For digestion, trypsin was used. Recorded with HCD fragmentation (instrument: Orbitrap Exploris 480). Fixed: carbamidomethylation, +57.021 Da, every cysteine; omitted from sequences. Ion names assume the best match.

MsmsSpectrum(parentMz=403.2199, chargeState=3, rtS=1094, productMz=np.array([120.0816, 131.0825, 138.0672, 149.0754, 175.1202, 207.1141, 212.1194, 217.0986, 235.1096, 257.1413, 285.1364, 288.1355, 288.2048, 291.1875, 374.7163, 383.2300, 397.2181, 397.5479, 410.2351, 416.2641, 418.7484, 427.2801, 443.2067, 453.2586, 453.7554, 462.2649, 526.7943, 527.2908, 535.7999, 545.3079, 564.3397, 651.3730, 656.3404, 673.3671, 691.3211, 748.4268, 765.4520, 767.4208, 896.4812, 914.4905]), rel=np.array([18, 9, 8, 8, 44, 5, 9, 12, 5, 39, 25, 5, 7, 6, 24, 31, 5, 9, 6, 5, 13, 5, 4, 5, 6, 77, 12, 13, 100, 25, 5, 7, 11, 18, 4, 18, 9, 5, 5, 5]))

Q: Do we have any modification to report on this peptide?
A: No.

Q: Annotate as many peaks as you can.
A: 175.1202 = y1 +R | 291.1875 = y4++ +HIR | 765.4520 = y6 +PS | 383.2300 = y6++ | 418.7484 = y7++ +A | 462.2649 = y8++ +S | 535.7999 = y9++ +F | 285.1364 = b2 +HF | 443.2067 = b4 +SA | 427.2801 = y3-NH3 | 564.3397 = y4-NH3 | 651.3730 = y5-NH3 | 748.4268 = y6-NH3 | 374.7163 = y6-NH3++ | 410.2351 = y7-NH3++ | 453.2586 = y8-H2O++ | 453.7554 = y8-NH3++ | 526.7943 = y9-H2O++ | 527.2908 = y9-NH3++ | 257.1413 = a2 | 397.2181 = precursor-H2O+++ | 397.5479 = precursor-NH3+++ | 207.1141 = int. FS-CO | 217.0986 = int. FS-H2O | 235.1096 = int. FS | 120.0816 = imm. F

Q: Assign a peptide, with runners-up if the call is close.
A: HFSAPSHIRR [0.99]

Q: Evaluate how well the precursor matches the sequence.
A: m/z calculated: 403.2196. Resulting error: +0.7 ppm.